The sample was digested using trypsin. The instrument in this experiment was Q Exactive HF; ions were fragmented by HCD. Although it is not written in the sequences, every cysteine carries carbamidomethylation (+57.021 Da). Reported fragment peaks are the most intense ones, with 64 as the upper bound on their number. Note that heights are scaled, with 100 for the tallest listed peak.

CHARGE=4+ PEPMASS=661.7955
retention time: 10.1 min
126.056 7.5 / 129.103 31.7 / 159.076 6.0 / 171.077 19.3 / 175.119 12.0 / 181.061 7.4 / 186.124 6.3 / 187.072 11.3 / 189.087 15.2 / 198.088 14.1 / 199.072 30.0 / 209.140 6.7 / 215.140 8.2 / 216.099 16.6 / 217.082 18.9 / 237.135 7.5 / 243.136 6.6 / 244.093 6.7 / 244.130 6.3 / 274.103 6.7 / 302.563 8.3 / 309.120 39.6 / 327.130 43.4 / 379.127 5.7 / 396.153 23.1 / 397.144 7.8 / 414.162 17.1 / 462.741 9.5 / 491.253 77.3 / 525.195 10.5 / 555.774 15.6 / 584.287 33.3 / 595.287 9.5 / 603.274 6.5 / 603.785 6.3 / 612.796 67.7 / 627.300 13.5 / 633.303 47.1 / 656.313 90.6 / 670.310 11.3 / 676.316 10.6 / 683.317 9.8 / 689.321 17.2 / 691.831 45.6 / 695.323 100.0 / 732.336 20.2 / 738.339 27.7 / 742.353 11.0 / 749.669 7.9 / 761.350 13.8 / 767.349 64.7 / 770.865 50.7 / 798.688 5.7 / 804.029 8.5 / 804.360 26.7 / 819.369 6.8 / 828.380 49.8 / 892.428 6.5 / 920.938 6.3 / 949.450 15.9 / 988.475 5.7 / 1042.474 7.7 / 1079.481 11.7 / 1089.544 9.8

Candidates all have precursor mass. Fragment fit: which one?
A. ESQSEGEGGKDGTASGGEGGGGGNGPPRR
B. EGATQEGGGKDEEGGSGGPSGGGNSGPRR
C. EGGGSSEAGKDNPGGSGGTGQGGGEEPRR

Answer A: ESQSEGEGGKDGTASGGEGGGGGNGPPRR. Matched b and y ions by option: 22 for A, 3 for B and 3 for C.

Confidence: near certain
Ion assignments:
| m/z | ion |
|---|---|
| 175.119 | y1 |
| 462.741 | y10++ |
| 491.253 | y11++ |
| 555.774 | y12++ |
| 584.287 | y13++ |
| 612.796 | y14++ |
| 656.313 | y15++ |
| 691.831 | y16++ |
| 742.353 | y17++ |
| 770.865 | y18++ |
| 828.380 | y19++ |
| 892.428 | y20++ |
| 595.287 | y20+++ |
| 920.938 | y21++ |
| 949.450 | y22++ |
| 633.303 | y22+++ |
| 676.316 | y23+++ |
| 1042.474 | y24++ |
| 695.323 | y24+++ |
| 738.339 | y25+++ |
| 767.349 | y26+++ |
| 217.082 | b2 |
| 683.317 | y16-NH3++ |
| 819.369 | y19-H2O++ |
| 199.072 | b2-H2O |
| 327.130 | b3-H2O |
| 414.162 | b4-H2O |
| 189.087 | a2 |
| 159.076 | int GT |
| 186.124 | int GK |
| 187.072 | int EG |
| 198.088 | int SQ-H2O |
| 216.099 | int SQ |
| 244.093 | int GEG |
| 244.130 | int KD |
| 274.103 | int SEG |